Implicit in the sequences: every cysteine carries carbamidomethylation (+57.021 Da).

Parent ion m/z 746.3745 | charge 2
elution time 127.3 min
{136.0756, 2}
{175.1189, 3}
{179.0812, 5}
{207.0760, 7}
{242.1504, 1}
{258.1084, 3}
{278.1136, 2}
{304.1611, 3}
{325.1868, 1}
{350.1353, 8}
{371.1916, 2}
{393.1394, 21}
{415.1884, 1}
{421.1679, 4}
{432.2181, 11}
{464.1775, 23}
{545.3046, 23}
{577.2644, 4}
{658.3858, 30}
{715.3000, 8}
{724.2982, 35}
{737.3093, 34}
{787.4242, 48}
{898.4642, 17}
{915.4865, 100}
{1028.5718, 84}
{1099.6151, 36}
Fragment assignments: 915.49 is y7, 1028.57 is y8, 787.42 is y6, 1099.62 is y9, 658.39 is y5, 545.30 is y4, 464.18 is b4, 393.14 is b3, 898.46 is y7-NH3, 432.22 is y3, 207.08 is b1, 179.08 is a1, 577.26 is b5, 258.11 is int QE, 304.16 is y2, 175.12 is y1, 136.08 is Y immonium, 278.11 is b2, 371.19 is int LQE, 415.19 is y3-NH3, 242.15 is int LQ
Likeliest peptide: (carb)-YADALQEIIQER - fairly high, 90%
Modifications: carbamylation on the N-terminus | Chemical formula: C64H102N18O23 | Precursor mass error: -1.4 ppm | Intensity explained: 82% | Organism: Homo sapiens | Observed mass: 1490.734 Da

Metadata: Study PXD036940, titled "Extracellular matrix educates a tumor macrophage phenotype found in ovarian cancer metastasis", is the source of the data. The biological material was derived from Homo sapiens. Decellularized tissue sections; ECM enriched, solubilized in 8 M urea, reduced, alkylated, Lys-C and trypsin digested; label-free nanoUPLC-MS/MS (Orbitrap), Mascot search. Enzyme used for proteolysis: trypsin. Spectra from Q Exactive.